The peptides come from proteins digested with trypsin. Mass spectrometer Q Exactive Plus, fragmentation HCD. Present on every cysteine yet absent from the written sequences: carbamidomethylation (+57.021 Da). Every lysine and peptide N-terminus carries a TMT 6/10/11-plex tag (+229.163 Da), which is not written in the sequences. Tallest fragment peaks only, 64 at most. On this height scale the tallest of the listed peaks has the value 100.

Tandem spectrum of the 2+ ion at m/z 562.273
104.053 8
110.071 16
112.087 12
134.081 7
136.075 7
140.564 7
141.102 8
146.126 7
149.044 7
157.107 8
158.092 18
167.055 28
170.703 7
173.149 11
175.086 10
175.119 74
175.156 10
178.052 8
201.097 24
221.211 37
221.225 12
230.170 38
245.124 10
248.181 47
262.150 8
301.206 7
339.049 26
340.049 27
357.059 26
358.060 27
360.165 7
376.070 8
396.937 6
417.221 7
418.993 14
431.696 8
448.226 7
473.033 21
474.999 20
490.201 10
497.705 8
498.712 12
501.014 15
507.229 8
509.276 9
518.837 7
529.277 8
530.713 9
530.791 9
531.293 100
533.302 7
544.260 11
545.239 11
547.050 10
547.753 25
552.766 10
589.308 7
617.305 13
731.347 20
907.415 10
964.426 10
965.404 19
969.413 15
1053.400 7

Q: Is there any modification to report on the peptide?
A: Nope.

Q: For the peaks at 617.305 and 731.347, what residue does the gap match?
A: A difference of 114.042 is observed; it matches asparagine (N), residue mass 114.043.

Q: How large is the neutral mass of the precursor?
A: M = (m/z − 1.00728) × 2 = 1122.531 Da.

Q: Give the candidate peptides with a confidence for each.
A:
- GGGSENMSR, probability 0.95

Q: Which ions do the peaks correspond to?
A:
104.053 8 Imm-M
110.071 16 unassigned
112.087 12 Imm-R-NH3
134.081 7 unassigned
136.075 7 unassigned
140.564 7 unassigned
141.102 8 unassigned
146.126 7 unassigned
149.044 7 unassigned
157.107 8 y1-H2O
158.092 18 y1-NH3
167.055 28 unassigned
170.703 7 unassigned
173.149 11 unassigned
175.086 10 unassigned
175.119 74 y1
175.156 10 unassigned
178.052 8 unassigned
201.097 24 unassigned
221.211 37 unassigned
221.225 12 unassigned
230.170 38 whole tag
245.124 10 y2-NH3
248.181 47 unassigned
262.150 8 y2
301.206 7 unassigned
339.049 26 unassigned
340.049 27 unassigned
357.059 26 unassigned
358.060 27 unassigned
360.165 7 unassigned
376.070 8 unassigned
396.937 6 unassigned
417.221 7 unassigned
418.993 14 unassigned
431.696 8 unassigned
448.226 7 unassigned
473.033 21 unassigned
474.999 20 unassigned
490.201 10 y4-NH3
497.705 8 unassigned
498.712 12 unassigned
501.014 15 unassigned
507.229 8 y4
509.276 9 unassigned
518.837 7 unassigned
529.277 8 unassigned
530.713 9 unassigned
530.791 9 unassigned
531.293 100 unassigned
533.302 7 unassigned
544.260 11 unassigned
545.239 11 unassigned
547.050 10 unassigned
547.753 25 unassigned
552.766 10 unassigned
589.308 7 a5
617.305 13 b5
731.347 20 b6
907.415 10 unassigned
964.426 10 unassigned
965.404 19 unassigned
969.413 15 unassigned
1053.400 7 unassigned

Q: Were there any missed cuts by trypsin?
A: It has none.

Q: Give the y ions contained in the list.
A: y1, y2 and y4.